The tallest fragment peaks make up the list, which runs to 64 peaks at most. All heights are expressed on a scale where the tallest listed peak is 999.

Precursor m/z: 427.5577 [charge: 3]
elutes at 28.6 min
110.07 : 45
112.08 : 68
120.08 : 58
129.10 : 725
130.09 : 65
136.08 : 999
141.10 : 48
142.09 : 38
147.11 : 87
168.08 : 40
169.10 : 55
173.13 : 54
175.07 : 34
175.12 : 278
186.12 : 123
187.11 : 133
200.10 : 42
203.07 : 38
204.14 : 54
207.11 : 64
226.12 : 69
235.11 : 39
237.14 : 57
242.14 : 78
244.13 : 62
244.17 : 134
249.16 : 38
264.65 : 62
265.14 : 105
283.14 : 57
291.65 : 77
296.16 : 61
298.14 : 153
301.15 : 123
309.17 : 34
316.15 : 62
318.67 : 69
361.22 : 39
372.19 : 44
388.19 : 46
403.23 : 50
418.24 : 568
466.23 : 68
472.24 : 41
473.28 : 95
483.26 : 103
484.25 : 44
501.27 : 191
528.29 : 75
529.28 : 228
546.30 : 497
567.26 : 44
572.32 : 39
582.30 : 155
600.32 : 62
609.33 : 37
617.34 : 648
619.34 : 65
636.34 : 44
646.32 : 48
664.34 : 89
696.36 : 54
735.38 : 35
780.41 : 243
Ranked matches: {"GKDSLYAQGK(cm)R": "75%"}
Precursor neutral mass: 1279.651 Da
Fragment assignments: imm Y 136.08; b2-NH3 169.10; DS-CO internal 175.07; y1 175.12; b2 186.12; AQ internal 200.10; DS internal 203.07; YA-CO internal 207.11; YA internal 235.11; KD internal 244.13; y4-NH3 2+ 265.14; b3-H2O 283.14; DSL-H2O internal 298.14; b3 301.15; y5 2+ 309.17; DSL internal 316.15; y2 361.22; QGK(cm) internal 372.19; b4 388.19; y3 418.24; a5 473.28; b5-H2O 483.26; b5 501.27; y4-H2O 528.29; y4-NH3 529.28; y4 546.30; y5-NH3 600.32; y5 617.34; a6 636.34; b6-H2O 646.32; b6 664.34; b7 735.38; y6 780.41

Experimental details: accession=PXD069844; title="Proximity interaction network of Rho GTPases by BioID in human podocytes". Sampled organism(s): Homo sapiens. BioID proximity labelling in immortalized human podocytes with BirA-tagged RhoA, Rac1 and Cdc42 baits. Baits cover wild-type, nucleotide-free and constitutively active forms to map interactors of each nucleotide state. Cleaved with trypsin. Instrument | Orbitrap Fusion.